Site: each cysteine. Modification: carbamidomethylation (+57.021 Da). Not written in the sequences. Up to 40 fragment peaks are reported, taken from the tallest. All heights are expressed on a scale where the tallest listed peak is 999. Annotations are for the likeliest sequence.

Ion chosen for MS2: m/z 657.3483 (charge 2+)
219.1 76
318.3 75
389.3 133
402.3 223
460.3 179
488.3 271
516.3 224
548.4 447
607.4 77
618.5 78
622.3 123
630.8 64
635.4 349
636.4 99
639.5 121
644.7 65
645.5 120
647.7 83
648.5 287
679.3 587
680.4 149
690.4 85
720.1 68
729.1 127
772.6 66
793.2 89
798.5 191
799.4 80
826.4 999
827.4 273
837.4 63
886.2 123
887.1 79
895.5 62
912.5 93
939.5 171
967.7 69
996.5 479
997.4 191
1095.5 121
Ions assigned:
402.3 → y4
516.3 → y5
679.3 → y6
826.4 → y7
939.5 → y8
996.5 → y9
1095.5 → y10
548.4 → y10^2+
219.1 → b2
488.3 → b5
635.4 → b6
798.5 → b7
912.5 → b8
895.5 → b8-NH3
460.3 → a5
607.4 → a6
648.5 → precursor-H2O^2+
636.4 → b6 isotope
680.4 → y6 isotope
799.4 → b7 isotope
827.4 → y7 isotope
997.4 → y9 isotope
Proposed sequence: FAVGLFYNPGTK
P(correct): 0.99
Alternative assignments: none
Formula: C64H92N14O16
Monoisotopic mass: 1312.6816 Da
Error: +0.4 ppm
Matched intensity: 78%
Bond coverage: 7 of 11
Observed mass: 1312.682 Da

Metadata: The sample comes from Magallana gigas. The sample: material: gill mitochondria; extract: phosphoprotein-enriched mitochondrial proteins. The sample was digested using trypsin. Fragmentation mode: CID. Expect fragment mass errors of up to 0.5 m/z.